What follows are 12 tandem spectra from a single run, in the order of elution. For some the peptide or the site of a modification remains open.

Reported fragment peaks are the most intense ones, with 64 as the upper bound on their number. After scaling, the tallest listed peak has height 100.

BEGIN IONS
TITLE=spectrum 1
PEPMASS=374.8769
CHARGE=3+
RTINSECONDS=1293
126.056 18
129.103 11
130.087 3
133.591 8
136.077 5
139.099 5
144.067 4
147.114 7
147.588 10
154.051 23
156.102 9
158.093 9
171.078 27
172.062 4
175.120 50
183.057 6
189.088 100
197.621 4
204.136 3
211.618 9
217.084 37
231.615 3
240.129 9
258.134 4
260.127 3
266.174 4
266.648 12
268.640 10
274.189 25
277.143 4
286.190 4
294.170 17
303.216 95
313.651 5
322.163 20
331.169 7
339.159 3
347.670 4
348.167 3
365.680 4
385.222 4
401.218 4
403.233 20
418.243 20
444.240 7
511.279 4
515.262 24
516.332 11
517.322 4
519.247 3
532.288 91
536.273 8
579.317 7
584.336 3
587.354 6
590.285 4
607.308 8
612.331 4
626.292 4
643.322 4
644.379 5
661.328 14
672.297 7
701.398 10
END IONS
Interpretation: RHQGGALEVR
Assignment confidence: 0.99
Lower-ranked matches: -
Modifications: none
Calculated mass: 1121.6054 Da
Explained intensity: 27%
Bonds covered: 8 of 9
Residues the ladder does not order: R1-H2
Peak identities: 175.120 (y1), 274.189 (y2), 403.233 (y3), 294.170 (b2), 147.588 (b2(2+)), 701.398 (y7), 268.640 (b5(2+)), 211.618 (b3(2+)), 158.093 (y1-17), 240.129 (b4(2+)), 536.273 (b5), 607.308 (b6), 579.317 (a6), 587.354 (y5), 644.379 (y6), 590.285 (b6-17), 277.143 (b2-17), 266.174 (a2), 385.222 (y3-18), 519.247 (b5-17), 260.127 (b5-17(2+)), 231.615 (b4-17(2+))

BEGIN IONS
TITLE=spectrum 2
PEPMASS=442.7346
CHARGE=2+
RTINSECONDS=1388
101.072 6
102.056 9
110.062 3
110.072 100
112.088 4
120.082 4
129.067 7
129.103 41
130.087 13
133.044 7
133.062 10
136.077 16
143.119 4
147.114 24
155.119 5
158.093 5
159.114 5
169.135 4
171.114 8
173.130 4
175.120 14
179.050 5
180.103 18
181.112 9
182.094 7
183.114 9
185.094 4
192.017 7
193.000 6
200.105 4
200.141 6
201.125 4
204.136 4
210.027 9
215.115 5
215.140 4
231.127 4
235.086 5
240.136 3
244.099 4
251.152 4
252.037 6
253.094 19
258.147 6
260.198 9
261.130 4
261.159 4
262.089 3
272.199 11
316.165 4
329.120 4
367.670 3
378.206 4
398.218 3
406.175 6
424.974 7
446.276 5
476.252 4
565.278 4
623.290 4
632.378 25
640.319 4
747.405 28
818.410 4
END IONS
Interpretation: HDSVITGR
Assignment confidence: 0.99
Lower-ranked matches: -
Modifications: none
Calculated mass: 883.4512 Da
Explained intensity: 36%
Bonds covered: 4 of 7
Residues the ladder does not order: S3-V4, I5-G7
Peak identities: 110.072 (imm(H)), 747.405 (y7), 632.378 (y6), 253.094 (b2), 175.120 (y1), 446.276 (y4), 235.086 (b2-18), 158.093 (y1-17), 215.115 (y2-17), 112.088 (imm(R-17)), 316.165 (y3-17)

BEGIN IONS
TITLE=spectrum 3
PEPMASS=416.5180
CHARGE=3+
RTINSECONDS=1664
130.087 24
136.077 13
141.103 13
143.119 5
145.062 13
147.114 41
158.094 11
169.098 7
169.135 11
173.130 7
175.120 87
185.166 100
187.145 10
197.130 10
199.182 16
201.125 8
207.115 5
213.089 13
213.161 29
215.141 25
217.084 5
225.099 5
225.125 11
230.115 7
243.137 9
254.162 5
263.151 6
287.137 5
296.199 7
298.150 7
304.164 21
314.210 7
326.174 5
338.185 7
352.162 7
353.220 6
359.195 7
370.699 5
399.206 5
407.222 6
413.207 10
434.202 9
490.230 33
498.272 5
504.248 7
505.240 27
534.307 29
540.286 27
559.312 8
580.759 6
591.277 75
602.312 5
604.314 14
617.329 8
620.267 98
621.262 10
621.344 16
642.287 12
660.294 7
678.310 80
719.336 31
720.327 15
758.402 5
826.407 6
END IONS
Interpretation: SGDDDHSPVYR
Assignment confidence: 0.99
Lower-ranked matches: -
Modifications: none
Calculated mass: 1246.5214 Da
Explained intensity: 18%
Bonds covered: 7 of 10
Residues the ladder does not order: P8-V9
Peak identities: 175.120 (y1), 534.307 (y4), 621.344 (y5), 604.314 (y5-17), 145.062 (b2), 136.077 (imm(Y)), 158.094 (y1-17), 338.185 (y2), 580.759 (y10(2+)), 758.402 (y6), 370.699 (y6-18(2+))

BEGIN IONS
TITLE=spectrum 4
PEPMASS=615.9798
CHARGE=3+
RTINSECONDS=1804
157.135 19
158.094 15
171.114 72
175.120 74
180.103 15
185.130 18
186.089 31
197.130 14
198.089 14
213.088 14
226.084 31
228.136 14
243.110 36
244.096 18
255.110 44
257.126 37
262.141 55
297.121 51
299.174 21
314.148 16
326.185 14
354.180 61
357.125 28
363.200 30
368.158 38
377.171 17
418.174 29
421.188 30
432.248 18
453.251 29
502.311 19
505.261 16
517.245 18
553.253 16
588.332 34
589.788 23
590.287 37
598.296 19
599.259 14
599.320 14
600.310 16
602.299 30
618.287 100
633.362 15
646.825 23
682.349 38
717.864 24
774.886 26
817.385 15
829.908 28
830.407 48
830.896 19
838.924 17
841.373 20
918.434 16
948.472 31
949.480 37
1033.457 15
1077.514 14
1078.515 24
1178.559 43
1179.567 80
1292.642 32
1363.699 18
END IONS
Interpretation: AVQNAAITEGEEKKDDK
Assignment confidence: 0.99
Lower-ranked matches: -
Modifications: none
Calculated mass: 1844.9116 Da
Explained intensity: 23%
Bonds covered: 9 of 16
Residues the ladder does not order: A1-V2, N4-I7, G10-E12, D16-K17
Peak identities: 171.114 (b2), 262.141 (y2), 830.407 (y15-17(2+) isotope), 1178.559 (y10), 949.480 (y8 isotope), 948.472 (y8), 829.908 (y15-17(2+)), 589.788 (y10(2+)), 299.174 (b3), 377.171 (y3), 505.261 (y4), 633.362 (y5), 1077.514 (y9)

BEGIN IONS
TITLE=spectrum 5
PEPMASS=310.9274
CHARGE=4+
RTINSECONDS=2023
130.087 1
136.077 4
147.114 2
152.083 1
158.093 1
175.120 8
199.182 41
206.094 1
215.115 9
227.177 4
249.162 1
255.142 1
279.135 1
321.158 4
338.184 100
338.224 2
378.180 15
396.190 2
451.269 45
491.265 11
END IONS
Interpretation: IPADHPLVGGHK
Assignment confidence: 0.60
Lower-ranked matches: -
Peak identities: 147.114 (y1), 130.087 (y1-17)

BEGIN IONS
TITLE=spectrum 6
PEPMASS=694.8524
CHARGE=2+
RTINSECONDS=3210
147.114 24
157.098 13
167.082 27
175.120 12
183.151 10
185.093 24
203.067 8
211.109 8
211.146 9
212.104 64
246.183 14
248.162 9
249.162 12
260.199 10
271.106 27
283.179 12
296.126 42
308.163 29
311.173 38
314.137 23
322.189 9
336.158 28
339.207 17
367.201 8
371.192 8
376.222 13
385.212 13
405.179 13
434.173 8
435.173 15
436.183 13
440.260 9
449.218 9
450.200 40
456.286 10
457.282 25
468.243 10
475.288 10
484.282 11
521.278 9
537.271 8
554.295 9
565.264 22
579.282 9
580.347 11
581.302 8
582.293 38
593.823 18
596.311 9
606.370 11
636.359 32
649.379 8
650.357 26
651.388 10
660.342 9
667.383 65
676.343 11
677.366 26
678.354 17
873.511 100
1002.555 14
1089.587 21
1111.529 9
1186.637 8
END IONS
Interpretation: SDPSEPTSLVQTK
Assignment confidence: 0.99
Lower-ranked matches: -
Modifications: none
Calculated mass: 1387.6831 Da
Explained intensity: 26%
Bonds covered: 8 of 12
Residues the ladder does not order: S1-D2, P6-L9
Peak identities: 873.511 (y8), 296.126 (int. PSE-18), 457.282 (y4-18), 147.114 (y1), 314.137 (int. PSE), 1089.587 (y10), 593.823 (y11(2+)), 1002.555 (y9), 376.222 (y3), 475.288 (y4), 248.162 (y2), 1186.637 (y11), 203.067 (b2)

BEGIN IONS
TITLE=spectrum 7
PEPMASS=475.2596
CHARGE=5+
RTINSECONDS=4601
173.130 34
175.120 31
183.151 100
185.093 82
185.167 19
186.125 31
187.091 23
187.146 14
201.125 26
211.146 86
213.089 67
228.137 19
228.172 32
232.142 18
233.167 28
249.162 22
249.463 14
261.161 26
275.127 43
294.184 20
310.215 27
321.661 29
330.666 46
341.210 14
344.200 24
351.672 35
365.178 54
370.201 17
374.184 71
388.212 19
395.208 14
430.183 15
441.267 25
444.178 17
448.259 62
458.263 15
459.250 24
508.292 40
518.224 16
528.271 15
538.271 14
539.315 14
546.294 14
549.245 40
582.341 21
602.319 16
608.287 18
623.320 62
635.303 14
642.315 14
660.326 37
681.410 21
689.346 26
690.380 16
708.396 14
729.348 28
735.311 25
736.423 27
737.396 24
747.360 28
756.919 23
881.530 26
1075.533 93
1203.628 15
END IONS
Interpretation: HHIASNSLPIVKPLQEC[Carbamidomethyl]PGFK
Assignment confidence: 0.99
Lower-ranked matches: -
Modifications: carbamidomethylation on C17
Calculated mass: 2371.2471 Da
Explained intensity: 37%
Bonds covered: 12 of 20
Residues the ladder does not order: S5-N6, I10-V11, P13-E16, P18-G19, F20-K21
Peak identities: 1075.533 (y9), 374.184 (b7(2+)), 448.259 (y4), 365.178 (b7-18(2+)), 330.666 (b6(2+)), 275.127 (b2), 660.326 (b6), 321.661 (b6-18(2+)), 747.360 (b7), 729.348 (b7-18), 310.215 (int. PIV), 459.250 (b4), 756.919 (y13(2+)), 294.184 (y2), 388.212 (b3), 608.287 (y5), 370.201 (b3-18), 602.319 (y10(2+)), 528.271 (b5-18), 1203.628 (y10), 708.396 (y12(2+)), 642.315 (b6-18), 538.271 (y9(2+))

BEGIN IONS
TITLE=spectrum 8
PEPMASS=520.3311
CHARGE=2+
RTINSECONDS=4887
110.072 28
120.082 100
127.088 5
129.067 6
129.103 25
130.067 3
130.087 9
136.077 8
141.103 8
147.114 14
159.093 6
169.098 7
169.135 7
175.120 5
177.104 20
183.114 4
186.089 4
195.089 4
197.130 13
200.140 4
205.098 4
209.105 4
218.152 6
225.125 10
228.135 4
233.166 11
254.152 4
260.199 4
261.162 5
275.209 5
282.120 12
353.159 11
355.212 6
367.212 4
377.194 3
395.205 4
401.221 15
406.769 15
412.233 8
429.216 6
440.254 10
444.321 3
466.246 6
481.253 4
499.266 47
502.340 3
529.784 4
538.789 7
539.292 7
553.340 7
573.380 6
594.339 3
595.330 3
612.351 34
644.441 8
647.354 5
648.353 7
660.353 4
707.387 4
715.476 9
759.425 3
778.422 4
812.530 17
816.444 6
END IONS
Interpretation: GAVPATVAILK
Assignment confidence: 0.90
Lower-ranked matches: -
Modifications: none
Calculated mass: 1038.6437 Da
Explained intensity: 18%
Bonds covered: 7 of 10
Residues the ladder does not order: G1-A2, T6-V7, A8-I9
Peak identities: 129.103 (y1-18), 812.530 (y8), 406.769 (y8(2+)), 147.114 (y1), 130.087 (y1-17), 715.476 (y7), 644.441 (y6), 129.067 (b2), 228.135 (b3), 200.140 (a3), 260.199 (y2), 444.321 (y4)

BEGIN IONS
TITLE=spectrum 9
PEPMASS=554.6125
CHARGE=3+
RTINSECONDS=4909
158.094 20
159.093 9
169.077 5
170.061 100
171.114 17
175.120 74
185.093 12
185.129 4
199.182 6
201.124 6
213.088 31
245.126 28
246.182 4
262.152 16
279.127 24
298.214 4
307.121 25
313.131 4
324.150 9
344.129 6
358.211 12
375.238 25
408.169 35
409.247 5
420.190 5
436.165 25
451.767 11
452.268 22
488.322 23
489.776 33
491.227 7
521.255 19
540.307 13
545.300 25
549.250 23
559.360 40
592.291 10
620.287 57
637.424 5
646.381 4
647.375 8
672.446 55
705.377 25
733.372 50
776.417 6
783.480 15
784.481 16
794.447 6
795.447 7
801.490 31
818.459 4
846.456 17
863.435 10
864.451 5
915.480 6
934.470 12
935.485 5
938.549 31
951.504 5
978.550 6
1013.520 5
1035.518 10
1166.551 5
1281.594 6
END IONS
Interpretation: GILPDMTASTEHYVK
Assignment confidence: 0.90
Lower-ranked matches: -
Modifications: none
Calculated mass: 1660.8131 Da
Explained intensity: 6%
Bonds covered: 8 of 14
Residues the ladder does not order: G1-I2, L3-P4, S9-H12, V14-K15
Peak identities: 171.114 (b2), 934.470 (y8), 863.435 (y7), 1035.518 (y9), 1281.594 (y11), 1166.551 (y10), 409.247 (y3), 246.182 (y2)

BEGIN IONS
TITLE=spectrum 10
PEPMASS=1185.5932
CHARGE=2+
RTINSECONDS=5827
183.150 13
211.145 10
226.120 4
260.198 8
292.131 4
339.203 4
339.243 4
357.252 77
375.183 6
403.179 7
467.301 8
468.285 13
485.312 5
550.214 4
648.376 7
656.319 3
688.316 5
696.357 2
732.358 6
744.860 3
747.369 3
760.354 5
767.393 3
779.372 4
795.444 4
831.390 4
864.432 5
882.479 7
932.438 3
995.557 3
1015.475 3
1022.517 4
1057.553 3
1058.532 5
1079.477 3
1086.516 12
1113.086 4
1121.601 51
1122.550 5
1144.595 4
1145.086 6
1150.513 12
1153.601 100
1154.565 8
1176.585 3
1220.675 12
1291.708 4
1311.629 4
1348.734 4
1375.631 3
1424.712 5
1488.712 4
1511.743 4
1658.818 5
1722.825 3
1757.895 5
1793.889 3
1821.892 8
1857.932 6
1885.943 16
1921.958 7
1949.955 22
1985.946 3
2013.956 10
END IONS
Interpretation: MRDM[Oxidation]PIATM[Oxidation]APGALSFYQPLK
Assignment confidence: 0.90
Lower-ranked matches: M[Oxidation]RDMPIATM[Oxidation]APGALSFYQPLK 0.10
Too few site-determining ions to place the modification firmly.
Modifications: oxidation on M4 and oxidation on M9
Calculated mass: 2369.1582 Da
Explained intensity: 68%
Bonds covered: 14 of 20
Residues the ladder does not order: M1-D3, P5-I6, P11-A13, L20-K21
Peak identities under the best match: 1153.601 (prec-64(2+)), 357.252 (y3), 183.150 (int. PI-28), 468.285 (y4-17), 1150.513 (b10), 1086.516 (b10-64), 1220.675 (y11), 211.145 (int. PI), 467.301 (y4-18), 260.198 (y2), 648.376 (y5), 403.179 (b3), 882.479 (y7), 375.183 (a3), 732.358 (a6), 1424.712 (b14-64), 760.354 (b6), 485.312 (y4), 688.316 (b13(2+)), 1658.818 (b16-64), 831.390 (b7), 795.444 (y6), 779.372 (b15-18(2+)), 292.131 (int. YQ), 339.203 (int. QPL), 1311.629 (b13-64), 550.214 (b4), 226.120 (int. QP), 1488.712 (b14), 1511.743 (b15-64), 339.243 (y3-18), 1291.708 (y12), 1079.477 (b9), 1375.631 (b13), 744.860 (b14(2+)), 1176.585 (prec-18(2+)), 1015.475 (b9-64), 995.557 (y8), 1722.825 (b16), 767.393 (b7-64), 932.438 (b8), 696.357 (b6-64)

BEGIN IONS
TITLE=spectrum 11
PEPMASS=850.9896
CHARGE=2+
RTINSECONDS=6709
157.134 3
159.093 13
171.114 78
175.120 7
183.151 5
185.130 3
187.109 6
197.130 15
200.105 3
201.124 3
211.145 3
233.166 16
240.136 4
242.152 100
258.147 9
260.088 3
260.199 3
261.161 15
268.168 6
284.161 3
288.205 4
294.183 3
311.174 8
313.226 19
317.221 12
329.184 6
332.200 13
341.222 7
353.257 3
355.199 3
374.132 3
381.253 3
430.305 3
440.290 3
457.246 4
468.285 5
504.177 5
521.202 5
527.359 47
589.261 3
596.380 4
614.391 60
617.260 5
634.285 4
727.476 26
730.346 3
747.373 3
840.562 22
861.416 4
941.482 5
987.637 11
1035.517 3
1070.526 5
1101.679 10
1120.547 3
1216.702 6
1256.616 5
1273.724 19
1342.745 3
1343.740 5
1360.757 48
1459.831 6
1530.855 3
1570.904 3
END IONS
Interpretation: VAAVSGDNFLISPLGLK
Assignment confidence: 0.99
Lower-ranked matches: -
Modifications: none
Calculated mass: 1699.9509 Da
Explained intensity: 80%
Bonds covered: 14 of 16
Residues the ladder does not order: V1-A2, L16-K17
Peak identities: 242.152 (b3), 171.114 (b2), 614.391 (y6), 1360.757 (y13), 527.359 (y5), 727.476 (y7), 840.562 (y8), 1273.724 (y12), 313.226 (a4), 233.166 (int. FL-28), 261.161 (int. FL), 317.221 (y3), 987.637 (y9), 1101.679 (y10), 258.147 (int. AVS), 341.222 (b4), 329.184 (int. AAVS), 1216.702 (y11), 187.109 (int. VS), 1459.831 (y14), 268.168 (int. PLG), 1343.740 (y13-17), 183.151 (int. PL-28), 240.136 (int. AVS-18), 596.380 (y6-18), 861.416 (b9), 1530.855 (y15), 381.253 (int. PLGL), 1342.745 (y13-18), 355.199 (int. SPLG), 260.199 (y2), 374.132 (int. SGDN), 211.145 (int. PL), 260.088 (int. SGD), 430.305 (y4), 201.124 (int. IS)

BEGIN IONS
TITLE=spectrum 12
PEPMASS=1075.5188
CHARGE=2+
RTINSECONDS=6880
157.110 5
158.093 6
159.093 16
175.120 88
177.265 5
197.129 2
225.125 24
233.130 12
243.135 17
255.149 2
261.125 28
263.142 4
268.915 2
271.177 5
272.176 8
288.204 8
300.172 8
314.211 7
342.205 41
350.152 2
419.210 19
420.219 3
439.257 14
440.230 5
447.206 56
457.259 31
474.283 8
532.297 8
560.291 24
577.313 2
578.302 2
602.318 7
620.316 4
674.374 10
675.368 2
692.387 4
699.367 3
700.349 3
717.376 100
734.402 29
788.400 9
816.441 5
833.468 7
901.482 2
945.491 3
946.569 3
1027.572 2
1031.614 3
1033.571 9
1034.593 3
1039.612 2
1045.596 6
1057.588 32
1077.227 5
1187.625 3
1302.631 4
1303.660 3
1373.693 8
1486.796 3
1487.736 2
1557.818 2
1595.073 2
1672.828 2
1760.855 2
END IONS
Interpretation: FGWSDALADIEYFYSIPR
Assignment confidence: 0.90
Lower-ranked matches: -
Modifications: none
Calculated mass: 2149.0157 Da
Explained intensity: 20%
Bonds covered: 9 of 17
Residues the ladder does not order: F1-S4, I10-E11, Y12-I16
Peak identities: 175.120 (y1), 159.093 (imm(W)), 272.176 (y2), 1373.693 (y11), 158.093 (y1-17), 157.110 (y1-18), 1302.631 (y10), 1187.625 (y9), 1486.796 (y12), 945.491 (y7), 255.149 (y2-17), 1557.818 (y13), 1672.828 (y14)

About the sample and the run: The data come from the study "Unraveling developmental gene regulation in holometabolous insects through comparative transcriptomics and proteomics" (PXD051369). Organism(s): Bombyx mori. The sample: material: whole animal; time: egg, freshly laid (white); stage: egg. Protein digestion was performed with trypsin. MS/MS on Orbitrap Exploris 480, fragmentation by HCD.